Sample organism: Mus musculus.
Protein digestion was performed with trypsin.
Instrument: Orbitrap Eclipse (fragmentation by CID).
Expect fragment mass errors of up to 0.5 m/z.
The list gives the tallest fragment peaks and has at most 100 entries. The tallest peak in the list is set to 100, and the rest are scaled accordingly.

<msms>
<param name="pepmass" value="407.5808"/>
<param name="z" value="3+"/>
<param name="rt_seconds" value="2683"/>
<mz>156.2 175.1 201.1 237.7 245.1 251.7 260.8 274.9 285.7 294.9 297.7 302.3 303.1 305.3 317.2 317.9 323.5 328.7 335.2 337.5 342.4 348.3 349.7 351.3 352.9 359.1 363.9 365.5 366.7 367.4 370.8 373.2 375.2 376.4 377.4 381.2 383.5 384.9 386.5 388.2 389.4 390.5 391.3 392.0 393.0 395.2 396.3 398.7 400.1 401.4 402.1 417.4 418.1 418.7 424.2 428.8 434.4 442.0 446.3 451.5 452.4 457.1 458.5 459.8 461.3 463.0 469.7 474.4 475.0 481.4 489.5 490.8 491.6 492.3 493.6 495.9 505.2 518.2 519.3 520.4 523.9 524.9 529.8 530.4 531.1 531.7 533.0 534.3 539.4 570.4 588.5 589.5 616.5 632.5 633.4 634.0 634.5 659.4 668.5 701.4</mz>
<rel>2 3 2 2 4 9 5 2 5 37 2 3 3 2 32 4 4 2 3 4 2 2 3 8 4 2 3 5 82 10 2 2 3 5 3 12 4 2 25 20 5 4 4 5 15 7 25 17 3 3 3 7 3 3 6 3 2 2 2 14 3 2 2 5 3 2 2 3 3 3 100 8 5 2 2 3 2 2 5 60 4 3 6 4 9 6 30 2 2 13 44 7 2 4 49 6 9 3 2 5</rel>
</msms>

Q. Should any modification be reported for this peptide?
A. Yes, it bears a TMTpro tag on the N-terminus.

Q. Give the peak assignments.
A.
- y3, 388.2
- y4, 489.5
- y5, 588.5
- y5++, 294.9
- b2, 520.4
- b3, 633.4
- b4++, 366.7
- y5-H2O, 570.4
- y5 M+1, 589.5

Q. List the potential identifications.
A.
* [+304.2071]-SQIVTNVR	99%

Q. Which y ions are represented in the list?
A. y3, y4 and y5.

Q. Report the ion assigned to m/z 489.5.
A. mz=489.5; ion=y4; description=the last 4 residues (TNVR), charge 1+

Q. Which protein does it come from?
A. Heat shock 70 kDa protein 4L (Hspa4l, P48722), residues 54 to 61.

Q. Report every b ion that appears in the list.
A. b2, b3 and b4.